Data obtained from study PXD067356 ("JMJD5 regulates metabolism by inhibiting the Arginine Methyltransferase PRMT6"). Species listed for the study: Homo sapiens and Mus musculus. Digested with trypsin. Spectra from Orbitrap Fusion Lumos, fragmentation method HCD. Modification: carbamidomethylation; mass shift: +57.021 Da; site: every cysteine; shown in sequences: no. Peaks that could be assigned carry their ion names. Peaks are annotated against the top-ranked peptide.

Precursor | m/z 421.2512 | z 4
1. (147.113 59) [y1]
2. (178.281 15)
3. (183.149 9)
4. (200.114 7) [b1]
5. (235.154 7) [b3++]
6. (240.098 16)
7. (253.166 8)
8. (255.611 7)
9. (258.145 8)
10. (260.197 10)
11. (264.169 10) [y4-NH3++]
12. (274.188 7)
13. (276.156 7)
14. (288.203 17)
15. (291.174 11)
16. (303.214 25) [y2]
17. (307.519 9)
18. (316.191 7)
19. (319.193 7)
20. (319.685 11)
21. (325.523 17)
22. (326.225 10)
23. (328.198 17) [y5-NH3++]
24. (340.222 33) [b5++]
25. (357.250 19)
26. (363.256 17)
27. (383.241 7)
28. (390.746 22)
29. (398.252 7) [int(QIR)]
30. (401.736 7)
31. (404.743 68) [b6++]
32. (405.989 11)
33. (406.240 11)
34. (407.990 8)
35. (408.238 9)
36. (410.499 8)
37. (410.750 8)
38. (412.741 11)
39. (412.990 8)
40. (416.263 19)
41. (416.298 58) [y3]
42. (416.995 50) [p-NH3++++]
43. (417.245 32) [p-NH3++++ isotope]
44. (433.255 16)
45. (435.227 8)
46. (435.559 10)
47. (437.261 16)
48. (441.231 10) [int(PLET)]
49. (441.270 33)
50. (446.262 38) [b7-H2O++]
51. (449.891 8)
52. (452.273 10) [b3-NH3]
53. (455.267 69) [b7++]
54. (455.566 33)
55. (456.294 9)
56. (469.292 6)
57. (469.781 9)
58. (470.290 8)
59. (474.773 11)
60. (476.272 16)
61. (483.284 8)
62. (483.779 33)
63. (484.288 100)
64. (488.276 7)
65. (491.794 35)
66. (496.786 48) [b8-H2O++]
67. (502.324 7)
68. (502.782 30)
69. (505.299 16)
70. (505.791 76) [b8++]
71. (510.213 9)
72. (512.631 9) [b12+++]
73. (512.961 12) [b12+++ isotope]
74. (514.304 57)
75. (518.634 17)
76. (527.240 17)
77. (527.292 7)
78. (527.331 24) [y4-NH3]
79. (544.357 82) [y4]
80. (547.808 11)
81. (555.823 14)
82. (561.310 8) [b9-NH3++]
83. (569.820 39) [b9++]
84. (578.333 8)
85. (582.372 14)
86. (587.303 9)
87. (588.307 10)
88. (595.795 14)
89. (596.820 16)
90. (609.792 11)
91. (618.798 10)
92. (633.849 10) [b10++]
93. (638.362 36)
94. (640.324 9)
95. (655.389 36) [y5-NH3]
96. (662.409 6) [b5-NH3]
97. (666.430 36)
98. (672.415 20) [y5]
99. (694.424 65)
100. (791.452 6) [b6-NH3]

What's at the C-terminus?
Lysine (K)

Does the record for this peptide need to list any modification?
Yes. Reportable: carbamylation on the N-terminus.

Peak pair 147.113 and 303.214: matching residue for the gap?
The match is arginine (R): gap 156.101, residue mass 156.101.

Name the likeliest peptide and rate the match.
#1 (carb)-RIRPLETTQQIRK: highly likely, 85%
#2 none of these: less likely, 15%

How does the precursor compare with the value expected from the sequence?
The deviation from the calculated m/z of 421.2510 is +0.6 ppm.

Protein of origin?
Fanconi anemia group J protein (BRIP1, Q9BX63, Homo sapiens), residues 160 to 172; the same sequence is also encoded elsewhere (other genes: 1).